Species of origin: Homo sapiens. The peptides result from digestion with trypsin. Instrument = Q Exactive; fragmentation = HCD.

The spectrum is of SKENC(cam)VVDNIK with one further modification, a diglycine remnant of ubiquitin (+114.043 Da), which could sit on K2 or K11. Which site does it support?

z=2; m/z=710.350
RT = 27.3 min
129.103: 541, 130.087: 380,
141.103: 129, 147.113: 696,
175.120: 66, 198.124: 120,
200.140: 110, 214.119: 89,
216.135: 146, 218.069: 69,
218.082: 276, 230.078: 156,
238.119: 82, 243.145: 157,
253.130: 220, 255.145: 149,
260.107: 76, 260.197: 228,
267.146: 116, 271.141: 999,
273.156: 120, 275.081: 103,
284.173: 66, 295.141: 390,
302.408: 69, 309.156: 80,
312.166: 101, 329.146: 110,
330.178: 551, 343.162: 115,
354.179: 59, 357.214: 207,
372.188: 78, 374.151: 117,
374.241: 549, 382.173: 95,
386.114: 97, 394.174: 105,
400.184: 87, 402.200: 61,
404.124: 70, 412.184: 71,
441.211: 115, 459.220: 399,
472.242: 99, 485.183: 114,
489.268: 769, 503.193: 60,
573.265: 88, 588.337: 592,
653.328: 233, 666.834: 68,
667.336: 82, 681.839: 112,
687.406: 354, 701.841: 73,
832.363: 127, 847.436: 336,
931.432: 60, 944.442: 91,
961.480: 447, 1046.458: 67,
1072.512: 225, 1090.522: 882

Checked against y1 at 147.113, y4 at 489.268 and y9 at 1090.522: K2 fits, no fit for K11. site: K2 | peptide: SK(gg)ENC(cam)VVDNIK.

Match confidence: 0.99
Ions assigned: 147.113 (y1), 260.197 (y2), 374.241 (y3), 489.268 (y4), 588.337 (y5), 687.406 (y6), 847.436 (y7), 961.480 (y8), 1090.522 (y9), 666.834 (y10^2), 330.178 (b2), 459.220 (b3), 573.265 (b4), 832.363 (b6), 931.432 (b7), 1046.458 (b8), 129.103 (y1-H2O), 130.087 (y1-NH3), 357.214 (y3-NH3), 472.242 (y4-NH3), 1072.512 (y9-H2O), 312.166 (b2-H2O), 441.211 (b3-H2O), 701.841 (prec-NH3^2), 230.078 (int(DN)), 260.107 (int(C(cam)V)), 275.081 (int(NC(cam))), 329.146 (int(VDN)), 343.162 (int(DNI)), 354.179 (int(K(gg)E-H2O)), 372.188 (int(K(gg)E)), 374.151 (int(NC(cam)V)), 386.114 (int(ENC(cam)-H2O)), 404.124 (int(ENC(cam))), 503.193 (int(ENC(cam)V)), 667.336 (y10^2 M+1)